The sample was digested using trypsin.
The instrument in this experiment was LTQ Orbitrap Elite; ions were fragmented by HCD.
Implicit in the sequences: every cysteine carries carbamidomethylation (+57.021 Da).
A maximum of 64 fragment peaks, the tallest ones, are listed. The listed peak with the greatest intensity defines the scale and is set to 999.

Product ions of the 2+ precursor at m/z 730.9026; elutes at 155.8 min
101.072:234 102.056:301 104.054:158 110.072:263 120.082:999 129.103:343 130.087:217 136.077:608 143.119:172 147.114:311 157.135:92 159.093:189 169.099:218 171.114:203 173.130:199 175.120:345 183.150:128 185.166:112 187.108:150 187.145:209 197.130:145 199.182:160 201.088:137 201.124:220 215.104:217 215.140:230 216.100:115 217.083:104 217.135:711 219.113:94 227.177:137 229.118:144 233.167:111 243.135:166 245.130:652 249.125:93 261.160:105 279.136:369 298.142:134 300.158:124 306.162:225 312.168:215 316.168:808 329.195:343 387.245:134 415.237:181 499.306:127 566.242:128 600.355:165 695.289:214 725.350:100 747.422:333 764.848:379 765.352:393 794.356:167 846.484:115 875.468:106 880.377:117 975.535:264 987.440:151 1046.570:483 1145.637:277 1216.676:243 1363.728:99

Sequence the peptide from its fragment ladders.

The 2+ precursor at m/z 730.9026 corresponds to a neutral mass of 1459.791 Da.

In the y series, reading runs from the C-terminus and begins at water plus a proton (19.018):
y1 175.120: +156.102 = R
y3 329.195: +154.075 = possibly G + P
y5 499.306: +170.111 = possibly A + V, or G + L/I
y6 600.355: +101.049 = T
y7 747.422: +147.067 = F
y8 846.484: +99.062 = V
y9 975.535: +129.051 = E
y10 1046.570: +71.035 = A
y11 1145.637: +99.067 = V
y12 1216.676: +71.039 = A
y13 1363.728: +147.052 = F
MH+ minus the last y ion: 97.07 = P

The b series goes from the N-terminus, and its starting value is a proton (1.007):
b2 245.130: +244.123 = possibly F + P, or L/I + M
b3 316.168: +71.038 = A
b4 415.237: +99.069 = V

Reading, N- to C-terminus: PFAVAEVFT<170.111><154.075>R (unresolved stretches are given as masses).

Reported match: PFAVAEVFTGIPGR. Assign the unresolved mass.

170.111 = GI (calculated 170.106)
154.075 = PG (calculated 154.074)
Whole peptide: calculated 1459.782 Da, measured 1459.791.

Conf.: 0.99
What each peak is: y1 +R (175.120), y3 +PG (329.195), y5 +GI (499.306), y6 +T (600.355), y7 +F (747.422), y8 +V (846.484), y9 +E (975.535), y10 +A (1046.570), y11 +V (1145.637), y12 +A (1216.676), y13 +F (1363.728), b2 +PF (245.130), b3 +A (316.168), b4 +V (415.237), y3-NH3 (312.168), a2 (217.135), a4 (387.245), AV-CO internal (143.119), AV internal (171.114), AE internal (201.088), EV-CO internal (201.124), FA internal (219.113), EV internal (229.118), FT internal (249.125), VAE internal (300.158), immonium E (102.056), immonium F (120.082)